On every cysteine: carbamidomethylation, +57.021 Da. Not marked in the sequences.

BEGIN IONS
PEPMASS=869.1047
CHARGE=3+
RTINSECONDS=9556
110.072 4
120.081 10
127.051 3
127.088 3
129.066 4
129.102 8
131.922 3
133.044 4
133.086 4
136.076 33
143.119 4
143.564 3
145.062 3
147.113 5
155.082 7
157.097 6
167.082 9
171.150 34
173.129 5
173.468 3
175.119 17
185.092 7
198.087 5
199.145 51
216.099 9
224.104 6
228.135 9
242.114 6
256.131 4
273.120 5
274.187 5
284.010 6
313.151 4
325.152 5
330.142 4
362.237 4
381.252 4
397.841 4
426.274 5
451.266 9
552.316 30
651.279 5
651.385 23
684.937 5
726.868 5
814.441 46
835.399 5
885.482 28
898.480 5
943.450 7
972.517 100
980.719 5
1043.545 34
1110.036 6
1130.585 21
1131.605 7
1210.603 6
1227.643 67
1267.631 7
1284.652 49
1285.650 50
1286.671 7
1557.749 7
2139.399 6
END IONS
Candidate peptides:
- VVINNSTSYAGSQGPSASAYVTYIR - almost certain
Chemical formula: C114H177N31O39 | Backbone bonds with an ion: 13 of 24 | From protein: CCR4-NOT transcription complex subunit 4 (CNOT4, O95628) | Organism: Homo sapiens
Assignments: 175.12: y1 +R; 451.27: y3 +YI; 552.32: y4 +T; 651.39: y5 +V; 814.44: y6 +Y; 885.48: y7 +A; 972.52: y8 +S; 1043.55: y9 +A; 1130.59: y10 +S; 1227.64: y11 +P; 1284.65: y12 +G; 199.15: b2 +VV; 426.27: b4 +IN; 1210.60: y11-NH3; 1267.63: y12-NH3; 171.15: a2; 127.05: int GS-H2O; 127.09: int GP-CO; 129.07: int AG; 145.06: int GS; 155.08: int GP; 157.10: int PS-CO; 167.08: int PS-H2O; 185.09: int PS; 198.09: int SQ-H2O; 216.10: int SQ; 224.10: int GPS-H2O; 228.14: int IN; 242.11: int GPS; 256.13: int PSA; 273.12: int GSQ; 313.15: int GPSA; 330.14: int GSQG; 136.08: imm(Y); 1285.65: y12+i

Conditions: The origin of the sample is Homo sapiens. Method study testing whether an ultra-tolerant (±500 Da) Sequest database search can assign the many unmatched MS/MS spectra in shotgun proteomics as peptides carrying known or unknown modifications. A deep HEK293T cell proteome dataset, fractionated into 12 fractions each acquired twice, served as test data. Recorded for this sample: strain: HEK293T; material: cells; method: Q Exactive, data-dependent MS/MS. Enzymatic digestion was performed using trypsin. Fragmentation type: HCD.